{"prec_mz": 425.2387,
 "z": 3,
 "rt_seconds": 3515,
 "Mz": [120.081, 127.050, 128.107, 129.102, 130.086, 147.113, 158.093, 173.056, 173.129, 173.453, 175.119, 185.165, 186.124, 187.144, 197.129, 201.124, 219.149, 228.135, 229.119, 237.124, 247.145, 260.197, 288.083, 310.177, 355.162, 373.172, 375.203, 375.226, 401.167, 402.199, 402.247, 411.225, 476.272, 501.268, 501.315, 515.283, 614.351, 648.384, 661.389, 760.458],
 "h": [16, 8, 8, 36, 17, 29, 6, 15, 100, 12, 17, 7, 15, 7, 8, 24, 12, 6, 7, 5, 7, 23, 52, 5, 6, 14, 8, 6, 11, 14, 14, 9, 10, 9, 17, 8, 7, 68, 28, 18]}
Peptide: IGDDLVGKTDLK
Match probability: 0.99
Elemental formula: C55H96N14O20 | Calculated mass: 1272.6925 Da | Precursor mass error: +1.4 ppm | Explained intensity: 38% | Bond coverage: 7 of 11 | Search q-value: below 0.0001 | Protein: L-erythro-3,5-diaminohexanoate dehydrogenase (kdd, Q8RHX3) | Taxon: Fusobacterium nucleatum | Order not fixed by the main ion series: I1-D4, G7-K8
Annotated peaks: y1-H2O 129.102, y1-NH3 130.086, y1 147.113, y2 260.197, internal GDD 288.083, a4 373.172, y3 375.226, b4 401.167, internal GKTD 402.199, y4 476.272, y6 661.389, y7 760.458

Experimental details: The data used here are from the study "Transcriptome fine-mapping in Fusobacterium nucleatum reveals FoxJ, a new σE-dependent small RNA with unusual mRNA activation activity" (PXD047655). The sample analysed here came from Fusobacterium nucleatum subsp. nucleatum ATCC 23726. The study maps transcript 5' and 3' ends in Fusobacterium nucleatum and characterises FoxJ, a sigma E-dependent small RNA. Proteomics compared cells overexpressing FoxJ from a plasmid with empty-plasmid controls, by analysis of an excised SDS gel band and by label-free total proteome analysis. Sample details: strain: ATCC 23726; material: cells; genome: NZ_CP028109.1. Proteolysis was carried out with trypsin. Recorded with HCD fragmentation (instrument: Orbitrap Fusion).